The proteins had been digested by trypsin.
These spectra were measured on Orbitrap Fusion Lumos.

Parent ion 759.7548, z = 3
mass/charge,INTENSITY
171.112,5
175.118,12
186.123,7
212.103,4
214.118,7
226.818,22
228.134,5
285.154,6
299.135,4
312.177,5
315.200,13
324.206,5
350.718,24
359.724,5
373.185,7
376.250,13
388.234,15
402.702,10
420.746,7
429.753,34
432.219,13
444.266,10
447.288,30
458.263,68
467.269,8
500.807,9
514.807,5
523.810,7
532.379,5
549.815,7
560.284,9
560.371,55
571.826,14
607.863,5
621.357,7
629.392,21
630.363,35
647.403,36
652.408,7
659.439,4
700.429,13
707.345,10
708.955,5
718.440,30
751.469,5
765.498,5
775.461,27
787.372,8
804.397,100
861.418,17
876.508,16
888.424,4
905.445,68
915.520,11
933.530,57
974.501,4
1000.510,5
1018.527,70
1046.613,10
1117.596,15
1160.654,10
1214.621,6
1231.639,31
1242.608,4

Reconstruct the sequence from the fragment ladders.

Precursor m/z 759.7548 at 3+ works out to 2276.243 Da neutral mass.

y ladder, read from the C-terminal end, beginning with water plus a proton (19.018):
y1 175.118: +156.100 = R
y? 432.219: +257.101 = tentatively A + W, or E + Q, order unknown
y? 707.345: +275.126 = tentatively F + Q, order unknown
y? 804.397: +97.052 = P
y? 905.445: +101.048 = T
y? 1018.527: +113.082 = L/I
y? 1117.596: +99.069 = V
y? 1231.639: +114.043 = N
Spacing between the final y ion and MH+: 1045.61 = a gap (residues unknown)

b ions read from the N-terminal end; the starting point is a proton (1.007):
b1 376.250: +375.243 = A with the terminal +304.21
b2 447.288: +71.038 = A
b3 560.371: +113.083 = L/I
b4 647.403: +87.032 = S
b5 718.440: +71.037 = A
b6 775.461: +57.021 = G
b7 876.508: +101.047 = T
b8 933.530: +57.022 = G
b9 1046.613: +113.083 = L/I
b10 1160.654: +114.041 = N

That gives (+304.21)-AALSAGTGLNVLTP[275.126][257.101]R; these steps do not settle the rest. Mass does not tell L from I, so L stands for either.

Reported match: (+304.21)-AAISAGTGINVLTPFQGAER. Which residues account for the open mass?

Gap 275.126 -> FQ (275.127)
Gap 257.101 -> GAE (257.101)
The whole peptide comes to 2276.245 Da, against 2276.243 measured.

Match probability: 0.99
Peak labels: 175.118: y1, 432.219: y4, 707.345: y6, 804.397: y7, 402.702: y7++, 905.445: y8, 1018.527: y9, 1117.596: y10, 1231.639: y11, 376.250: b1, 447.288: b2, 560.371: b3, 647.403: b4, 718.440: b5, 775.461: b6, 876.508: b7, 933.530: b8, 1046.613: b9, 1160.654: b10, 787.372: y7-NH3, 888.424: y8-NH3, 1000.510: y9-H2O, 1214.621: y11-NH3, 629.392: b4-H2O, 700.429: b5-H2O, 915.520: b8-H2O, 532.379: a3, 171.112: internal GI, 186.123: internal NV-CO, 214.118: internal NV, 228.134: internal IN, 285.154: internal GIN, 373.185: internal PFQ